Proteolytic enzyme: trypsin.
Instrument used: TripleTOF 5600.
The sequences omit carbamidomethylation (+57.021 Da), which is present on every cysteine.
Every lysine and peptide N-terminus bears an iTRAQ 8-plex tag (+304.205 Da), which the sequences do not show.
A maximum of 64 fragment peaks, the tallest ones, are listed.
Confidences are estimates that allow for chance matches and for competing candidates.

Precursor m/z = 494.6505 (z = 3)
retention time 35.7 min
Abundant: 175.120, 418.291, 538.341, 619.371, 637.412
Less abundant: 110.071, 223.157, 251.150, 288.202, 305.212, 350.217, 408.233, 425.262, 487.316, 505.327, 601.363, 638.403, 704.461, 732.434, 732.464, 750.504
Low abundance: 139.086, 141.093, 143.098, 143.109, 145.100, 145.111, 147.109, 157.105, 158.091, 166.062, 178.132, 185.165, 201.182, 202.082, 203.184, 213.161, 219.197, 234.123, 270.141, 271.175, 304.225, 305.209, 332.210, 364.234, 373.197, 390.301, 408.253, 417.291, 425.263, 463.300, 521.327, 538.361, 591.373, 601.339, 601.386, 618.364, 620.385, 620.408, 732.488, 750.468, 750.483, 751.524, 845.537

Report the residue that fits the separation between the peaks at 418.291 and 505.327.
Observed 87.036, residue mass 87.032, matched to serine (S).

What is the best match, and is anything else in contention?
ISNLIVLHLR (confidence 0.99)

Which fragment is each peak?
Imm-H (110.07), y1-NH3+ (158.09), y1+ (175.12), int. IV-CO (185.17), int. SN (202.08), int. IV (213.16), int. LH-CO (223.16), int. LH (251.15), y2-NH3+ (271.18), y2+ (288.20), tag ion (305.21), int. VLH (350.22), int. LHL (364.23), a1+ (390.30), y3-NH3+ (408.23), b1+ (418.29), y3+ (425.26), int. IVLH (463.30), b2-H2O+ (487.32), b2+ (505.33), y4+ (538.34), a3+ (591.37), b3-H2O+ (601.36), b3+ (619.37), y5-NH3+ (620.39), y5+ (637.41), a4+ (704.46), b4+ (732.46), y6+ (750.50), b5+ (845.54)

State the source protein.
DNA replication licensing factor MCM6 (MCM6, A0ABI7YA44), residues 723 to 732.

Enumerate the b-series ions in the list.
b1, b2, b3, b4 and b5.